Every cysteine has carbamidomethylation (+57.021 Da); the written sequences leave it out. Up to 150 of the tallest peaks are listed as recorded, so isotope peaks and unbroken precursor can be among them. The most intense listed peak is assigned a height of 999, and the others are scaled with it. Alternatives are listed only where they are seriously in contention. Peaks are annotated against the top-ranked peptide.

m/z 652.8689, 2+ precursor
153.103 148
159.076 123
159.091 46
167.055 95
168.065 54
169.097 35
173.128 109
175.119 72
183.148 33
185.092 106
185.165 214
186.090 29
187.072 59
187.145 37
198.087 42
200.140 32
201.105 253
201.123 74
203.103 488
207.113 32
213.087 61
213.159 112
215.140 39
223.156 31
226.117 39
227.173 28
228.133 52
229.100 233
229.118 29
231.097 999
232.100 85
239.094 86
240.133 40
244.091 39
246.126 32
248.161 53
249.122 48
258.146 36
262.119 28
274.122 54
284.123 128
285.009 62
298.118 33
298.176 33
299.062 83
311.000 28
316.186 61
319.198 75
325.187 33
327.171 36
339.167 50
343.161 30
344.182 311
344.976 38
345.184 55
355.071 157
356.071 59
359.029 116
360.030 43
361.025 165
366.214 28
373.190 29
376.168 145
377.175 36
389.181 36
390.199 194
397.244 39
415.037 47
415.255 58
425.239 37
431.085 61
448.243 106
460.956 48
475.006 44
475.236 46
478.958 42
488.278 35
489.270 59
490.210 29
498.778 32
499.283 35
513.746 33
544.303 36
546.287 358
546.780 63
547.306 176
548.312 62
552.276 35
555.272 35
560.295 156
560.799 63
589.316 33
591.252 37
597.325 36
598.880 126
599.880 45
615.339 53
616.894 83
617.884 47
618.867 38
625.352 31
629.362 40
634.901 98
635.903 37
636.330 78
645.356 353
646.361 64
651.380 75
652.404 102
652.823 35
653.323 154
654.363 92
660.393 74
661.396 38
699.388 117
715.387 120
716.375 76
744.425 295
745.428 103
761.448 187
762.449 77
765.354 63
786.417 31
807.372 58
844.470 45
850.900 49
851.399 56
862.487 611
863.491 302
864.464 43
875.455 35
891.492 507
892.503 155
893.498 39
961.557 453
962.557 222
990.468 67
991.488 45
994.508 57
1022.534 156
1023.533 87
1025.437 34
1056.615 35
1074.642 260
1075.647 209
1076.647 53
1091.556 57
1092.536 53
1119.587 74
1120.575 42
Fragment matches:
- y2, 248.161
- y3, 319.198
- y4, 448.243
- y5, 547.306
- y6, 660.393
- y7, 761.448
- y8, 862.487
- y9, 961.557
- y10, 1074.642
- b2, 231.097
- b3, 344.182
- b5, 544.303
- y8-H2O, 844.470
- b2-H2O, 213.087
- b4-H2O, 425.239
- a2, 203.103
- a3, 316.186
- int(VT-CO), 173.128
- int(IV-CO), 185.165
- int(TL-CO), 187.145
- int(VT), 201.123
- int(IV), 213.159
- int(TL), 215.140
- int(VE), 229.118
- int(IVTT), 415.255
- b2 isotope, 232.100
- b3 isotope, 345.184
- y5 isotope, 548.312
- y6 isotope, 661.396
- y7 isotope, 762.449
- y8 isotope, 863.491
- y9 isotope, 962.557
- y10 isotope, 1075.647
- y10 2nd isotope, 1076.647
Likeliest peptide: TEIVTTLVEATK
Estimated confidence: 0.99
Formula: C57H101N13O21
Error: -0.2 ppm
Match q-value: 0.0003
From protein: Myosin IB heavy chain (LOC104243417, A0A1U7XY44)
Protein positions: 166-177
Probably mixed in: DAPMFVVGVNEK, 2+, precursor 653.33. Ions: b2 187.072, b3 284.123, y3 390.199, y4 489.270, y5 546.287, y6 645.356, y7 744.425, y8 891.492, y9 1022.534, y10 1119.587

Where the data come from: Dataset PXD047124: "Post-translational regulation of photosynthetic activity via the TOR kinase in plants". Species sampled: Nicotiana benthamiana. Sample details: material: leaf. Proteolysis was carried out with trypsin. Acquisition details: instrument Q Exactive, fragmentation HCD.